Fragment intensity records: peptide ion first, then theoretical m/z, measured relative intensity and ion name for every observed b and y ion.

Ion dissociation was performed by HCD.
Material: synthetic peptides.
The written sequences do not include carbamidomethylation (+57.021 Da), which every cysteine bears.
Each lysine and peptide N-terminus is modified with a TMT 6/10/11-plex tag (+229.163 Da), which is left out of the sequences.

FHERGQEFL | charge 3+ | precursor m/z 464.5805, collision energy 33
132.102 13 y1+
257.652 2 b2++
279.170 4 y2+
377.239 3 b1+
400.224 4 b4++
428.735 3 b5++
492.764 24 b6++
514.298 1 b2+
557.286 100 b7++
630.820 16 b8++
643.340 1 b3+

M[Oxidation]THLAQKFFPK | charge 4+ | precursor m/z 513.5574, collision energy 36
237.168 9 y2++
308.160 32 b3++
364.702 12 b4++
376.276 25 y1+
377.206 4 b1+
400.220 8 b5++
428.921 17 b7+++
464.250 5 b6++
473.328 100 y2+
477.944 12 b8+++
478.253 10 b2+
525.326 2 y9+++
562.865 18 y5++
615.312 25 b3+
620.397 14 y3+
626.895 24 y6++
642.879 1 b7++
662.413 59 y7++
716.413 1 b8++
718.955 17 y8++
728.396 1 b4+
767.465 11 y4+
799.433 2 b5+

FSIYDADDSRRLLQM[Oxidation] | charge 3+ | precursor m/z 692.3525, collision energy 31
166.053 19 y1+
294.112 6 y2+
377.239 10 b1+
407.196 2 y3+
460.261 100 y7++
464.271 9 b2+
517.774 49 y8++
575.288 4 y9++
577.355 24 b3+
610.806 83 y10++
700.338 3 b10++
740.418 10 b4+
849.909 3 y14++
855.445 60 b5+
926.482 4 b6+
955.502 4 b14++
1041.509 17 b7+
1156.536 19 b8+

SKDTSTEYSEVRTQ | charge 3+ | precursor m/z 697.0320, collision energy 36
147.076 19 y1+
248.124 12 y2+
317.202 4 b1+
337.734 4 b2++
395.247 100 b3++
445.771 12 b4++
489.287 12 b5++
503.294 42 y4+
539.811 12 b6++
604.332 42 b7++
685.864 23 b8++
719.368 15 y6+
729.380 19 b9++
793.901 35 b10++
843.435 8 b11++
882.432 15 y7+
1011.474 8 y8+
1112.522 4 y9+
1199.554 4 y10+
1300.602 15 y11+

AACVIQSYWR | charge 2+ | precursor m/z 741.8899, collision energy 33
175.119 97 y1+
301.207 90 b1+
361.198 14 y2+
372.244 56 b2+
524.262 10 y3+
532.275 53 b3+
611.294 23 y4+
631.344 75 b4+
739.352 28 y5+
744.428 100 b5+
852.436 28 y6+
872.486 60 b6+
951.505 34 y7+
959.518 53 b7+
1111.535 37 y8+
1122.582 43 b8+
1182.572 59 y9+
1308.661 18 b9+

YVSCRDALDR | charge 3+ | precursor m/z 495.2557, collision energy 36
175.119 100 y1+
290.146 7 y2+
373.201 2 y6++
393.234 23 b1+
403.230 13 y3+
448.237 8 b5++
453.217 2 y7++
474.267 36 y4+
492.302 27 b2+
496.733 4 y8++
505.750 31 b6++
541.269 19 b7++
546.267 10 y9++
579.334 22 b3+
589.294 31 y5+
597.811 19 b8++
655.324 90 b9++
739.365 7 b4+
1010.493 1 b6+
1081.530 2 b7+

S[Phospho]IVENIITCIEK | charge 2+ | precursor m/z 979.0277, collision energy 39
376.276 100 y1+
397.169 28 b1+
505.318 51 y2+
510.253 3 b2+
609.321 7 b3+
618.402 15 y3+
738.364 4 b4+
778.433 19 y4+
852.407 3 b5+
879.481 35 y5+
965.491 5 b6+
992.565 21 y6+
1105.649 5 y7+
1219.692 7 y8+
1348.734 5 y9+
1447.803 4 y10+
1560.887 1 y11+

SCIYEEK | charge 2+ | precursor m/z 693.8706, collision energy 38
317.202 58 b1+
376.276 100 y1+
477.233 91 b2+
505.318 77 y2+
590.317 82 b3+
634.361 55 y3+
753.380 60 b4+
797.424 90 y4+
882.423 64 b5+
910.508 29 y5+
1011.465 47 b6+
1070.539 28 y6+

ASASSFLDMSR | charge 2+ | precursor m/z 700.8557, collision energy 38
175.119 37 y1+
262.151 7 y2+
301.207 25 b1+
388.239 15 b2+
393.191 100 y3+
459.276 12 b3+
508.218 5 y4+
546.308 14 b4+
621.302 3 y5+
633.341 29 b5+
768.371 3 y6+
780.409 27 b6+
855.403 4 y7+
893.493 8 b7+
942.435 7 y8+
1008.520 43 b8+
1013.472 7 y9+
1100.504 14 y10+
1139.560 4 b9+

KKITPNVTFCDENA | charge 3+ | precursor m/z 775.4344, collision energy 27
204.098 28 y2+
333.140 3 y3+
448.167 3 y4+
472.847 3 b2++
529.389 11 b3++
579.913 41 b4++
587.428 2 b1+
608.198 5 y5+
685.460 31 b6++
734.995 72 b7++
755.266 2 y6+
785.518 100 b8++
856.314 1 y7+
859.053 60 b9++
939.068 20 b10++
996.581 38 b11++
1061.103 41 b12++
1118.124 1 b13++
1158.818 2 b4+
1166.478 1 y10+